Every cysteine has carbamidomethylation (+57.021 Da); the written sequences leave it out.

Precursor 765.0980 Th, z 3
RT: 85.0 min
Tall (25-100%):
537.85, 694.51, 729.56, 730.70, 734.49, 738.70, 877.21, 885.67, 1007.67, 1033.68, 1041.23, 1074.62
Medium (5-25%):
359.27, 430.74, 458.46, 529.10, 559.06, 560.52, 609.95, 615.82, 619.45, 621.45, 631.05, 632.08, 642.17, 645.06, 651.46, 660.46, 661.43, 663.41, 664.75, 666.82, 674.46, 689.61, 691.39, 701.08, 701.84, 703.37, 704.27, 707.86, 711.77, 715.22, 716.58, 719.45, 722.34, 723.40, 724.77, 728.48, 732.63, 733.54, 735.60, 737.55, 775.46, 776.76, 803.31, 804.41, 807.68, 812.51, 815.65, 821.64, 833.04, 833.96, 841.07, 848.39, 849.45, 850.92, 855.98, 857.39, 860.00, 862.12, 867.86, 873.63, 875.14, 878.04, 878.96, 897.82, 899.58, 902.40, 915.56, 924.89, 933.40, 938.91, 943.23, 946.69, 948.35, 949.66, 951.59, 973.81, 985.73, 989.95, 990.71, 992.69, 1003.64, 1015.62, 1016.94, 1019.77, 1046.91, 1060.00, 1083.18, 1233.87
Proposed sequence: [Formyl]-LAPPLVTLLSGEPEVQYVALR
Reliability: moderate, 80%
Alternative assignments: other - very low, 20%
Peak identities: [(537.85, "y9²⁺"), (1074.62, "y9"), (1041.23, "y19²⁺"), (1033.68, "b10"), (621.45, "y5"), (946.69, "b9"), (992.69, "y18²⁺"), (619.45, "b6"), (359.27, "y3"), (674.46, "y12²⁺"), (631.05, "y11²⁺"), (723.40, "b14²⁺"), (1003.64, "b19²⁺")]

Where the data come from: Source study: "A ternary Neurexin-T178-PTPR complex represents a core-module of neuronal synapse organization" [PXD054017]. The study covers Mus musculus and Rattus norvegicus. The sample: material: brain membrane fraction; treatment: affinity purification with anti-RTN4R; method: Orbitrap Elite, CID top10. Digestion: trypsin. MS2 resolution: low (0.5 m/z tolerance).